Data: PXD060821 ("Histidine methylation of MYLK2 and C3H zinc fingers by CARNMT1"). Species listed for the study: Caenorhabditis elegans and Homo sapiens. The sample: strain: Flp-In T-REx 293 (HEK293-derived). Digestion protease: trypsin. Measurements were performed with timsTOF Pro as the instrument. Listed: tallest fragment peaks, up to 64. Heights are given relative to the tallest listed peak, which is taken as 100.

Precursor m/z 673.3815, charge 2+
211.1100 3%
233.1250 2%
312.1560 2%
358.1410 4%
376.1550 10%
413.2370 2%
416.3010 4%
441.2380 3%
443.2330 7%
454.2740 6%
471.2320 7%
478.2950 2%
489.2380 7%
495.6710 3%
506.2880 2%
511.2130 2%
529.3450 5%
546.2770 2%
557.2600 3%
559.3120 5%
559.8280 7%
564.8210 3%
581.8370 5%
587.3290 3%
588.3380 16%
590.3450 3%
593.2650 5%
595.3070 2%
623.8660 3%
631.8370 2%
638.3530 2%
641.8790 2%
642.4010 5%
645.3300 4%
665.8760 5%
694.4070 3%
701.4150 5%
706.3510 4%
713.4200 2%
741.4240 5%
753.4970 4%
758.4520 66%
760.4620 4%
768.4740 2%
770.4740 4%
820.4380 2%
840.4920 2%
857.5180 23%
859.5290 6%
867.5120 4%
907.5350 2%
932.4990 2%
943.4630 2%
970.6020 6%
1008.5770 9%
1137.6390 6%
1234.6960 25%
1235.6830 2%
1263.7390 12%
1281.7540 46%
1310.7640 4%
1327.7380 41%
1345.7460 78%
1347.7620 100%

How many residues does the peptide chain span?
12 residues.

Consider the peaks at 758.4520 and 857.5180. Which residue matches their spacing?
gap=99.0660; residue=valine (V); residue mass=99.0684

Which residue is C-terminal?
Arginine, R.

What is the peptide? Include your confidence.
EVM[Oxidation]LVGIGDKIR [0.99]

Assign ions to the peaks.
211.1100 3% b2-H2O+
233.1250 2% none
312.1560 2% b3-CH4SO+
358.1410 4% b3-H2O+
376.1550 10% b3+
413.2370 2% none
416.3010 4% y3+
441.2380 3% none
443.2330 7% none
454.2740 6% none
471.2320 7% b4-H2O+
478.2950 2% none
489.2380 7% b4+
495.6710 3% none
506.2880 2% none
511.2130 2% none
529.3450 5% none
546.2770 2% none
557.2600 3% none
559.3120 5% none
559.8280 7% none
564.8210 3% none
581.8370 5% none
587.3290 3% none
588.3380 16% y5+
590.3450 3% none
593.2650 5% none
595.3070 2% none
623.8660 3% none
631.8370 2% none
638.3530 2% none
641.8790 2% none
642.4010 5% none
645.3300 4% b6+
665.8760 5% none
694.4070 3% none
701.4150 5% none
706.3510 4% none
713.4200 2% none
741.4240 5% y7-NH3+
753.4970 4% none
758.4520 66% y7+
760.4620 4% none
768.4740 2% none
770.4740 4% none
820.4380 2% none
840.4920 2% y8-NH3+
857.5180 23% y8+
859.5290 6% none
867.5120 4% none
907.5350 2% none
932.4990 2% none
943.4630 2% none
970.6020 6% y9+
1008.5770 9% none
1137.6390 6% none
1234.6960 25% none
1235.6830 2% none
1263.7390 12% none
1281.7540 46% none
1310.7640 4% none
1327.7380 41% none
1345.7460 78% parent+
1347.7620 100% none

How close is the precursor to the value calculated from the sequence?
Theoretical m/z = 673.3790, thus error = +3.7 ppm.

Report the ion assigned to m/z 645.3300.
m/z 645.3300 = b6+; the first 6 residues (EVMLVG), charge 1+.

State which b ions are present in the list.
b3, b4 and b6.